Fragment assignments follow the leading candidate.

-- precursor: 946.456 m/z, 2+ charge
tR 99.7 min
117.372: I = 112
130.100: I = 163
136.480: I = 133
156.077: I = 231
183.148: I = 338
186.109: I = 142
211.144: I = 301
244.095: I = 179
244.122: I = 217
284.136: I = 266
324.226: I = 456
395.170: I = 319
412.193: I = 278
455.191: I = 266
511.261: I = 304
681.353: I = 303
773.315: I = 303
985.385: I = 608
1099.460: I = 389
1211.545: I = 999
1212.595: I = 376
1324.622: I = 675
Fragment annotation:
y11	1211.545
y12	1324.622
y9	985.385
internal PIL	324.226
internal PI-CO	183.148
y4-NH3	395.170
y5	511.261
b7	681.353
internal PI	211.144
y4	412.193
y3	284.136
b5	455.191
y1	156.077
b3	244.095
Candidate: GDANPILLIDEDDVQAGH
Confidence: high
PTMs: none
Elemental formula: C80H126N22O31
Calculated mass: 1890.8959 Da
Explained intensity: 75%
Bond coverage: 9 of 17
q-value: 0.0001
Precursor neutral mass: 1890.897 Da
Residues whose order the peaks leave open: G1-A3, N4-P5, D10-D13, A16-G17

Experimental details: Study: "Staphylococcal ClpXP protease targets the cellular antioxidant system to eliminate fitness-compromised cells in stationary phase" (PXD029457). organism=Staphylococcus aureus. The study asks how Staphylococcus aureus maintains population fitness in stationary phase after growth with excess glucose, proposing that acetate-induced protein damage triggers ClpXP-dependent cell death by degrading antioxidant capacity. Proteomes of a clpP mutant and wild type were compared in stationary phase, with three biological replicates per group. Proteolysis: trypsin. What were the spectra measured on? Orbitrap Fusion Lumos.